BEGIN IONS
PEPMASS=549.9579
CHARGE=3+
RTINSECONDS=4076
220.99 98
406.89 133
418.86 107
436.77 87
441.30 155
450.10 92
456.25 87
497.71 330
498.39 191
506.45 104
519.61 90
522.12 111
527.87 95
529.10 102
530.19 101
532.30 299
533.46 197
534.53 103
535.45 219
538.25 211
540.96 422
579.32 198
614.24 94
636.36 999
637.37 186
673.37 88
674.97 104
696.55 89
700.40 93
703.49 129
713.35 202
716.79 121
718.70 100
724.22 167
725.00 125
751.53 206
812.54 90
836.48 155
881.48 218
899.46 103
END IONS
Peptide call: AEVADQVVSLGGEFVK
Confidence: 99%
Modifications: none | Formula: C73H118N18O25 | Calculated mass: 1646.8516 Da | Error: +0.2 ppm | Cleavages seen: 8 of 15 | Stretches of unproven order: A1-V3, A4-Q6, G12-V15
Peak identities: 406.89 -> b8++, 418.86 -> y8++, 441.30 -> b9-H2O++, 497.71 -> b10-H2O++, 535.45 -> b11++, 579.32 -> y5, 614.24 -> b6, 636.36 -> y6, 637.37 -> y6 isotope, 674.97 -> y13++, 713.35 -> b7, 751.53 -> b15++, 812.54 -> b8, 836.48 -> y8, 881.48 -> b9-H2O, 899.46 -> b9

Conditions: Sample conditions: organism: groundwater microbial community; material: filtered groundwater biomass; setting: high-CO2 cold-water geyser groundwater; extract: SDS protein extract, in-gel tryptic digest. Digestion enzyme: trypsin. Instrument: LTQ Orbitrap Elite, CID. Fragment tolerance: 0.5 m/z.